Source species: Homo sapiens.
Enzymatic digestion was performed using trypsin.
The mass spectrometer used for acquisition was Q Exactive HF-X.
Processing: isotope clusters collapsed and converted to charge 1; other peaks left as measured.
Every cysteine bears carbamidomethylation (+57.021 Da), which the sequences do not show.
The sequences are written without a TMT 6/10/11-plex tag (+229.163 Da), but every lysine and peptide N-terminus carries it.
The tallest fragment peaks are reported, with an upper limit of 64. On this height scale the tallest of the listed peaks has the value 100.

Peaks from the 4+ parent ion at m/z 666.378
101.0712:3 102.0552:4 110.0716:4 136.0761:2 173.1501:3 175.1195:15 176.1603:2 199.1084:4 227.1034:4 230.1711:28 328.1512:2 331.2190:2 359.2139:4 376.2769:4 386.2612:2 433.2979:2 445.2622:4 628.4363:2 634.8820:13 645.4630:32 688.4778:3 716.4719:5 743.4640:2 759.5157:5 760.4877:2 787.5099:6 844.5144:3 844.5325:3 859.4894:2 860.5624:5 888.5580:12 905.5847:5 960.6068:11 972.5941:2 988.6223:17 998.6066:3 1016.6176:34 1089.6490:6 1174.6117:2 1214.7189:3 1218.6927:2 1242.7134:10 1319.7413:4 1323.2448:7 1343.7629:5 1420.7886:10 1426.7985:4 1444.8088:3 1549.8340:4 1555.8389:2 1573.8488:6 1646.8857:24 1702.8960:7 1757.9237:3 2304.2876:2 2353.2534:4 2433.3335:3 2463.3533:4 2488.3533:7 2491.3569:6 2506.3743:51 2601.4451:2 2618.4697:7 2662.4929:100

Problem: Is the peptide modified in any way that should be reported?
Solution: The answer is no.

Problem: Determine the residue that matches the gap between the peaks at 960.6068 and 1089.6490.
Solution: The two peaks differ by 129.0422; this matches glutamate (E), residue mass 129.0426.

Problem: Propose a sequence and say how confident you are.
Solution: EKATQPETTEEVTDLKR, 99%

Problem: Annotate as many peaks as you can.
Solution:
imm Q 101.0712
imm E 102.0552
y1 175.1195
int. PE-28 199.1084
int. PE 227.1034
cleaved tag 230.1711
int. PET 328.1512
a1 331.2190
b1 359.2139
y3-17 628.4363
y3 645.4630
a2 688.4778
b2 716.4719
y4-17 743.4640
a3 759.5157
y4 760.4877
b3 787.5099
y5-17 844.5144
a4 860.5624
b4 888.5580
y6 960.6068
a5 988.6223
b5-18 998.6066
b5 1016.6176
y7 1089.6490
a7 1214.7189
y8 1218.6927
b7 1242.7134
y9 1319.7413
b8 1343.7629
y10 1420.7886
b9-18 1426.7985
b9 1444.8088
y11 1549.8340
b10-18 1555.8389
b10 1573.8488
y12 1646.8857
b11 1702.8960
y13-17 1757.9237
y16 2304.2876
p 2662.4929

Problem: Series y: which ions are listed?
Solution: y1, y3, y4, y6, y7, y8, y9, y10, y11, y12 and y16.